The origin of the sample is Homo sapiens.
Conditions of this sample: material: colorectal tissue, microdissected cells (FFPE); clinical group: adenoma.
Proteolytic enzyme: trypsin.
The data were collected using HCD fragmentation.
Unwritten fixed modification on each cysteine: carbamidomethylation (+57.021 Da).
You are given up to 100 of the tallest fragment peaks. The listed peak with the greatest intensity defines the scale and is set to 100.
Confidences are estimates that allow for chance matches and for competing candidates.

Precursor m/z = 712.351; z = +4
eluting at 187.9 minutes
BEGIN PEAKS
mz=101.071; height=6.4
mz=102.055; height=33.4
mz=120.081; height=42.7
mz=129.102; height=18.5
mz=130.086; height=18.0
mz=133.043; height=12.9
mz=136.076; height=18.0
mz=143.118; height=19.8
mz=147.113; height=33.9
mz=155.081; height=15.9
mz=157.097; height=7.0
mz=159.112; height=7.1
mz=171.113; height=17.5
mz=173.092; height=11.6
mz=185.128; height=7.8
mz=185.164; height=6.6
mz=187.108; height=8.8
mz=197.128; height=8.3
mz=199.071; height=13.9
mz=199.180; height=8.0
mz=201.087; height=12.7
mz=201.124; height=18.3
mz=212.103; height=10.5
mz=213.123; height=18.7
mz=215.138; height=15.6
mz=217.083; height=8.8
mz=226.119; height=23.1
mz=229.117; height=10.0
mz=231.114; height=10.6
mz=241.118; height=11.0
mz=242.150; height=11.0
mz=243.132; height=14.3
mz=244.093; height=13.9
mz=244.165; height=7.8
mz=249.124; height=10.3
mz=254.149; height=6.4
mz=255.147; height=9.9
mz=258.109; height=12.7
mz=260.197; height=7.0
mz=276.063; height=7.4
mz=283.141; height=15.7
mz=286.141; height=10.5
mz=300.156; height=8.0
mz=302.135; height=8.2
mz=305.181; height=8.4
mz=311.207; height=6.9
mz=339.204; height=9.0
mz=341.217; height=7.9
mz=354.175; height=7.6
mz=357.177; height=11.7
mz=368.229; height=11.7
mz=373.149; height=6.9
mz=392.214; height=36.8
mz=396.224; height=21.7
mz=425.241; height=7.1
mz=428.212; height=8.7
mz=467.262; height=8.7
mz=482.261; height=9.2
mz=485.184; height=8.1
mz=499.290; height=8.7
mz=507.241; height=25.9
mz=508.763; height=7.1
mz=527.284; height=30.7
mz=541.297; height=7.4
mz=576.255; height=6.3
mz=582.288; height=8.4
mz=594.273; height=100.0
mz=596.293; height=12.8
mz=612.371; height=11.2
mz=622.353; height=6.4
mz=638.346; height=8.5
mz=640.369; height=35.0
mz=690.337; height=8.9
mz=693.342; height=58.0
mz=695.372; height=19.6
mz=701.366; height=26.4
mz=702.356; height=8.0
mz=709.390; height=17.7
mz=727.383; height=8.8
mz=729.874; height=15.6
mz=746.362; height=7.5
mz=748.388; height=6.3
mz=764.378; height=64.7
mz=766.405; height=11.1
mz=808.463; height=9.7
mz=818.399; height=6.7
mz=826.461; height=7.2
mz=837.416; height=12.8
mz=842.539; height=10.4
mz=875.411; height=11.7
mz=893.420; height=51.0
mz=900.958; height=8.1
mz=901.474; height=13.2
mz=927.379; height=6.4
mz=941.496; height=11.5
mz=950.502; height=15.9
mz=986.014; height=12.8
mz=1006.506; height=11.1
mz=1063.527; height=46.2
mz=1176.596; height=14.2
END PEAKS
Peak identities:
| m/z | ion |
|---|---|
| 147.113 | y1 +K |
| 305.181 | y3 +GT |
| 392.214 | y4 +S |
| 507.241 | y5 +D |
| 594.273 | y6 +S |
| 693.342 | y7 +V |
| 764.378 | y8 +A |
| 893.420 | y9 +E |
| 1006.506 | y10 +L |
| 1063.527 | y11 +G |
| 701.366 | y15++ |
| 729.874 | y16++ +G |
| 157.097 | b2 +VG |
| 286.141 | b3 +E |
| 357.177 | b4 +A |
| 527.284 | b6 +GL |
| 640.369 | b7 +L |
| 826.461 | b9 +SV |
| 941.496 | b10 +D |
| 130.086 | y1-NH3 |
| 746.362 | y8-H2O |
| 875.411 | y9-H2O |
| 622.353 | b7-H2O |
| 709.390 | b8-H2O |
| 808.463 | b9-H2O |
| 129.102 | a2 |
| 499.290 | a6 |
| 612.371 | a7 |
| 143.118 | int GL-CO |
| 155.081 | int GP |
| 159.112 | int SV-CO |
| 171.113 | int GL |
| 173.092 | int EA-CO |
| 185.128 | int AL |
| 187.108 | int SV |
| 199.071 | int SE-H2O |
| 201.087 | int EA |
| 201.124 | int LS |
| 212.103 | int GPG |
| 215.138 | int LE-CO |
| 217.083 | int SE |
| 226.119 | int AGP |
| 242.150 | int AGL |
| 243.132 | int LE |
| 258.109 | int GEA |
| 276.063 | int DC |
| 283.141 | int AGPG |
| 300.156 | int GLE |
| 302.135 | int SVD |
| 339.204 | int PGAL |
| 396.224 | int PGALG |
| 102.055 | E immonium |
| 133.043 | C(cam) immonium |
Likeliest peptide: VGEAGLLSVDCSEAGPGALGLEAVSDSGTK, very high
Backbone bonds with an ion: 19 of 29; Stretches of unproven order: V1-G2, G5-L6, S8-V9, C11-A14, P16-L19, G28-T29